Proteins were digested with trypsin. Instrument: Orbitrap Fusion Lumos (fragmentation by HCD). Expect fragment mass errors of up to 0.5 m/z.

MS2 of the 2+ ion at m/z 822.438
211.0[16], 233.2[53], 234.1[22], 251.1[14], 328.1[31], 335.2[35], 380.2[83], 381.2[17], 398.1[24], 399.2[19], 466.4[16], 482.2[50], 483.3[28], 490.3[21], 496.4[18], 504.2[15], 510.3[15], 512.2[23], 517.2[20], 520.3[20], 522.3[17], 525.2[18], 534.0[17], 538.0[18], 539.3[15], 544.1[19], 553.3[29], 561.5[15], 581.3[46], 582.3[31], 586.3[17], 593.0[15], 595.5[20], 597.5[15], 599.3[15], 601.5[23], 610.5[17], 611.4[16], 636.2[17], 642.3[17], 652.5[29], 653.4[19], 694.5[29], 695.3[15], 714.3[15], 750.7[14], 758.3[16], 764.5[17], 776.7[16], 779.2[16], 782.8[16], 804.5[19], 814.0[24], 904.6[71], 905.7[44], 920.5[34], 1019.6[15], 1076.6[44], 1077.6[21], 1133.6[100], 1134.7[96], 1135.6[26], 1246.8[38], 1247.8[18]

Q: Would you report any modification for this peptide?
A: No modification to report.

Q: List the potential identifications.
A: {"YSFIGGDPLLVFTSK": "99%"}

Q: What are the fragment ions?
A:
  1133.6 y11
  380.2 b3-H2O
  904.6 y8
  233.2 b2-H2O
  482.2 y4
  581.3 y5
  905.7 y8 isotope
  1076.6 y10
  1246.8 y12
  335.2 y3
  694.5 y6
  398.1 b3
  234.1 y2
  1077.6 y10 isotope
  1247.8 y12 isotope
  381.2 b3-H2O isotope
  1019.6 y9
  510.3 y9++
  695.3 y6 isotope
  251.1 b2